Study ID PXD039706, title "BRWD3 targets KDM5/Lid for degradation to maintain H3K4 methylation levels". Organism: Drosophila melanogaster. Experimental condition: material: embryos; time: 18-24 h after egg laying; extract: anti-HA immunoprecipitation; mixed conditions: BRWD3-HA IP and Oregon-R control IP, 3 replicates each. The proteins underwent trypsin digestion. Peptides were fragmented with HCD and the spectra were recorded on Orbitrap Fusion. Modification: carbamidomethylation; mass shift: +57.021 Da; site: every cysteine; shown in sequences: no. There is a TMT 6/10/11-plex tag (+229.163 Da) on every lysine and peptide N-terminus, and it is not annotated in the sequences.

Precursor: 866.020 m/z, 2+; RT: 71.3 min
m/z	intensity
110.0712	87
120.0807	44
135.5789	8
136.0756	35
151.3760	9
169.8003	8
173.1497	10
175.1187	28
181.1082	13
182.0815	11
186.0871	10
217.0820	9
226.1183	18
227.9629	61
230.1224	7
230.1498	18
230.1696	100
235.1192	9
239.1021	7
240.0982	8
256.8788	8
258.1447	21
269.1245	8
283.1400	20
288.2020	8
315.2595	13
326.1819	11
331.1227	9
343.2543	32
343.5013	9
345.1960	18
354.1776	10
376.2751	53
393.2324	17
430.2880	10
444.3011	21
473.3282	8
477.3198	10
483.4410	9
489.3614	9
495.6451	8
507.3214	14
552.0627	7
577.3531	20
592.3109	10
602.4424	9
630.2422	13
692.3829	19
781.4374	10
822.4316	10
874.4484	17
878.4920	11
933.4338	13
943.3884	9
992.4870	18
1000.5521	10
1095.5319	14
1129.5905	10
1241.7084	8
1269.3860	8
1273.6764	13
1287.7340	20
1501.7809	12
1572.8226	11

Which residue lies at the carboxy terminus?
Lysine, symbol K.

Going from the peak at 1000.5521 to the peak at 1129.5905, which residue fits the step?
The observed gap, 129.0384, agrees with the residue mass of glutamate (E), 129.0426.

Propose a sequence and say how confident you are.
1. LTPSAVSDELIK	99%

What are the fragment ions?
tag ion 230.1696, a1 315.2595, b1 343.2543, y1 376.2751, b2 444.3011, y2 489.3614, y3 602.4424, b8 1000.5521, b9 1129.5905, y10 1287.7340

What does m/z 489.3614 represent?
m/z 489.3614 = y2; the last 2 residues (IK), charge 1+.

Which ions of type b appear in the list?
b1, b2, b8 and b9.